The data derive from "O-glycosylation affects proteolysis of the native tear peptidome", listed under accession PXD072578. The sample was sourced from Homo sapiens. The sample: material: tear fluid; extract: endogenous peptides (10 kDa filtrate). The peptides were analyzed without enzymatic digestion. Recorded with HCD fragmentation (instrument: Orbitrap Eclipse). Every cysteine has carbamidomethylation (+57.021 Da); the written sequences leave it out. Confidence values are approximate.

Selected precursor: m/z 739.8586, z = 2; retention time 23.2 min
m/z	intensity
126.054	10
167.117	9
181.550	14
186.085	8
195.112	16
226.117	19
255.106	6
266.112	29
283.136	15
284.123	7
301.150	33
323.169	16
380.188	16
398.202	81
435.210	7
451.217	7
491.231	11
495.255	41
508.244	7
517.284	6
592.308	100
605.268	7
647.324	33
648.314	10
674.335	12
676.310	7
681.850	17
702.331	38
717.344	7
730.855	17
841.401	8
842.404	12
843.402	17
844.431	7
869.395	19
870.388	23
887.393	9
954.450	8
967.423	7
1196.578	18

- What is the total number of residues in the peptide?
  Residue count: 15.

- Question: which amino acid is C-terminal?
  Glycine (G)

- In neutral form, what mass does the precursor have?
  A neutral mass of 1477.703 Da follows from (m/z − 1.00728) × 2.

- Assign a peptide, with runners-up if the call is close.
  QGPPQQGGHPPPPQG [confident, 99%]

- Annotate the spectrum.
  - 167.12: PP-CO internal
- 186.09: b2
- 195.11: PP internal
- 226.12: PQ internal
- 266.11: b3-NH3
- 283.14: b3
- 284.12: y3-NH3
- 301.15: y3
- 323.17: PPQ internal
- 380.19: b4
- 398.20: y4
- 435.21: b9-H2O(2+)
- 491.23: b5-NH3
- 495.26: y5
- 508.24: b5
- 592.31: y6
- 647.32: y13(2+)
- 676.31: b7-NH3
- 702.33: b14(2+)
- 730.86: prec-H2O(2+)
- 843.40: y9
- 869.40: b9-H2O
- 870.39: b9-NH3
- 887.39: b9
- 954.45: y10-NH3
- 967.42: b10-NH3
- 1196.58: y12

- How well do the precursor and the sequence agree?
  Theoretical m/z = 739.8604, thus error = -2.4 ppm.

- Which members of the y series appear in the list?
  y3, y4, y5, y6, y9, y12 and y13.